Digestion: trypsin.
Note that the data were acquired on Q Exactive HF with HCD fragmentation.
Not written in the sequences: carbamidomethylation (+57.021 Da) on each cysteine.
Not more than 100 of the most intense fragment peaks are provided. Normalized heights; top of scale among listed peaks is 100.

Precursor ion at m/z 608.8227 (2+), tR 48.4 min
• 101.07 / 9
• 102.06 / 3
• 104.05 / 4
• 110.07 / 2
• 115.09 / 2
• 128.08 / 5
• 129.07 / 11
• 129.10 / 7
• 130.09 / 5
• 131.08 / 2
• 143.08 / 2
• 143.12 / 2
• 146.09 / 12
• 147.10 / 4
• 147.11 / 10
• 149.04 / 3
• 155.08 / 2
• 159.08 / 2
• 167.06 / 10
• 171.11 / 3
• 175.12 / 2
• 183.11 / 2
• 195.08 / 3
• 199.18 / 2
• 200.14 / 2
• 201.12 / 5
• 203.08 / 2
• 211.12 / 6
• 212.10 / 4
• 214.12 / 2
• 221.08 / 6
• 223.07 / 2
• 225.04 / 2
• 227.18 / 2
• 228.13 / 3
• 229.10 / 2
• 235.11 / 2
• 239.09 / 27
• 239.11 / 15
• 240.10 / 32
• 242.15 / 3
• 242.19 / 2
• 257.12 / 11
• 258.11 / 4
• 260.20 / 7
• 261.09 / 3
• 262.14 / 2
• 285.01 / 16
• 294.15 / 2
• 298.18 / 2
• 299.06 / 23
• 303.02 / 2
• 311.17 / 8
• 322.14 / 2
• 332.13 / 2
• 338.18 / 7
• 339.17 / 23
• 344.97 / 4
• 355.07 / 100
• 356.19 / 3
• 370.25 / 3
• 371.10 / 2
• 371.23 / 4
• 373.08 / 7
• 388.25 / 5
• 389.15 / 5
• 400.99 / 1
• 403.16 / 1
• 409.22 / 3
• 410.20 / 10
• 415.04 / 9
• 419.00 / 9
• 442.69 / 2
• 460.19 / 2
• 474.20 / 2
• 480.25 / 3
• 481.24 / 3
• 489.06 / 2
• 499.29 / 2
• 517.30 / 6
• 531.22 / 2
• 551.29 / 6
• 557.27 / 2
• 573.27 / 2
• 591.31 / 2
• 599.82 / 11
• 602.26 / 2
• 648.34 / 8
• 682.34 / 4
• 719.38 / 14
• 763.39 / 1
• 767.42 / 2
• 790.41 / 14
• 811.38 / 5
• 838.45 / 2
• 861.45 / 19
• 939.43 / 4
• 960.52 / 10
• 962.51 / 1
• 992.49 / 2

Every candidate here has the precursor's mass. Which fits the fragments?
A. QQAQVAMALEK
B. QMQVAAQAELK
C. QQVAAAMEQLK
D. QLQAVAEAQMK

QQVAAAMEQLK, candidate C. Tally of matched b and y ions: 3 for A, 2 for B, 11 for C and 3 for D.

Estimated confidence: 99%
Peak labels:
240.10  b2-NH3
339.17  b3-NH3
861.45  y8
239.11  b2-H2O
719.38  y6
790.41  y7
599.82  precursor-H2O²⁺
257.12  b2
960.52  y9
410.20  b4-NH3
147.11  y1
101.07  a1
648.34  y5
129.10  y1-H2O
260.20  y2
338.18  b3-H2O
517.30  y4
551.29  b6-H2O
130.09  y1-NH3
389.15  int MEQ
388.25  y3
811.38  b8-H2O
939.43  b9-H2O
371.23  y3-NH3
682.34  b7-H2O
104.05  imm. M
242.15  int VAA
480.25  b5-H2O
370.25  y3-H2O
409.22  b4-H2O
102.06  imm. E
481.24  b5-NH3
356.19  b3
332.13  int AME
499.29  y4-H2O
460.19  int AMEQ
242.19  y2-H2O
214.12  int AAA
403.16  int AAME